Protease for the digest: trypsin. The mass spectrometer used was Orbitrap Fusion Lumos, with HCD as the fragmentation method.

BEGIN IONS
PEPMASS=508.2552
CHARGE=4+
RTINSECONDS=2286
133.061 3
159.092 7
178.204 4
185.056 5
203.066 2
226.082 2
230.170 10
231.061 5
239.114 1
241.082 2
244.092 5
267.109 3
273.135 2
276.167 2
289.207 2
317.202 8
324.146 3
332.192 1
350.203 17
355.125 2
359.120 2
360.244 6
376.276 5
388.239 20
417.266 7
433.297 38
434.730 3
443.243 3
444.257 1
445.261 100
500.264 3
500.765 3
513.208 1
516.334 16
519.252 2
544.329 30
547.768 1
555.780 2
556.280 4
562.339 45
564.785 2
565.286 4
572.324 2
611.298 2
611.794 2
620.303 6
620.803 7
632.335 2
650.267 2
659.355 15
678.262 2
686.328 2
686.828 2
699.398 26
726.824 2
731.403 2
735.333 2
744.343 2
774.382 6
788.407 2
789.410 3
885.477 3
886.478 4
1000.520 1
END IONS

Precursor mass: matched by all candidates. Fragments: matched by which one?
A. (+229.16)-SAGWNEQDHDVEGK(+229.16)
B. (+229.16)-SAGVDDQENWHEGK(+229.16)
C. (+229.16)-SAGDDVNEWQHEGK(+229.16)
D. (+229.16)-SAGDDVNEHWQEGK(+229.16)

Pick B, (+229.16)-SAGVDDQENWHEGK(+229.16).

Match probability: 99%
Fragment matches: 445.261 [b3]; 562.339 [y3]; 433.297 [y2]; 544.329 [b4]; 699.398 [y4]; 388.239 [b2]; 350.203 [y4++]; 516.334 [a4]; 659.355 [b5]; 230.170 [whole tag]; 317.202 [b1]; 159.092 [imm W]; 417.266 [a3]; 620.803 [y8-NH3++ isotope]; 620.303 [y8-NH3++]; 774.382 [b6]; 360.244 [a2]; 231.061 [int. DD]; 376.276 [y1]; 244.092 [int. DQ]; 267.109 [int. HE]; 885.477 [y5]; 434.730 [y5-NH3++]; 443.243 [y5++]; 500.765 [y6++ isotope]; 324.146 [int. WH]; 500.264 [y6++]; 203.066 [int. DD-CO]; 564.785 [y7++]; 555.780 [y7-H2O++]; 289.207 [a1]; 686.828 [y9++ isotope]; 686.328 [y9++]; 735.333 [y10-NH3++]; 359.120 [int. DDQ]; 239.114 [int. HE-CO]